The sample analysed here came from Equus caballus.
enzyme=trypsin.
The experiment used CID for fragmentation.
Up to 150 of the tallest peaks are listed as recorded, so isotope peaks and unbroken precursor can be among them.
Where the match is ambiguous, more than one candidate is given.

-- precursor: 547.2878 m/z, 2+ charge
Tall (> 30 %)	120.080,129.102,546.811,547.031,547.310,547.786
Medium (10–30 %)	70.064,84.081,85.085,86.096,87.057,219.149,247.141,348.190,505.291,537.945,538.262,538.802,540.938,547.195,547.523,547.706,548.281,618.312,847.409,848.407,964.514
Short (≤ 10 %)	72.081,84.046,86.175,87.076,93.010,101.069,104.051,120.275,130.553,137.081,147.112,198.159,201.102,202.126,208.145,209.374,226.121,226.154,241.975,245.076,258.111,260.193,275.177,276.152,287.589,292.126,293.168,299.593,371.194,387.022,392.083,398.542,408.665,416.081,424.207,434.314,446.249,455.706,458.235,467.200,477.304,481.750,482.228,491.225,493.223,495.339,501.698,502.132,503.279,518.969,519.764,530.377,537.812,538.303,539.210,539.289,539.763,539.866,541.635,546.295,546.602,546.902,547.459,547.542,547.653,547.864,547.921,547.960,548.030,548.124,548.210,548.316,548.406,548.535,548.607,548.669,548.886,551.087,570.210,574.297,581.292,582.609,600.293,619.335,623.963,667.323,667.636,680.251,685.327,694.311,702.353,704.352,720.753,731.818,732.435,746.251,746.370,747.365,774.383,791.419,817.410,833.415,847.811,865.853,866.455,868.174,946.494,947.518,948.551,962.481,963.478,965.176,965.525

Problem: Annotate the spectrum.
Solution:
  72.081 imm V
  84.046 imm E-H2O
  84.081 imm K-NH3
  86.096 imm L/I
  87.057 imm N
  120.080 imm F
  129.102 y1-H2O
  147.112 y1
  219.149 a2
  247.141 b2
  348.190 b3
  424.207 y7 2+
  458.235 b4-H2O
  600.293 y5-H2O
  618.312 y5
  746.370 y6
  833.415 b7
  847.409 y7
  848.407 y7 iso1
  946.494 y8

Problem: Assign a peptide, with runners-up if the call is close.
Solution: FVTQEDLNK
Reliability: very likely, 90%

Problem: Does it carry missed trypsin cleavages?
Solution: Zero missed sites.

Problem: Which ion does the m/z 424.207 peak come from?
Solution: Assignment for m/z 424.207: y7 2+, i.e. the last 7 residues (TQEDLNK), charge 2+.

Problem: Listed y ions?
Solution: y1, y5, y6, y7 and y8.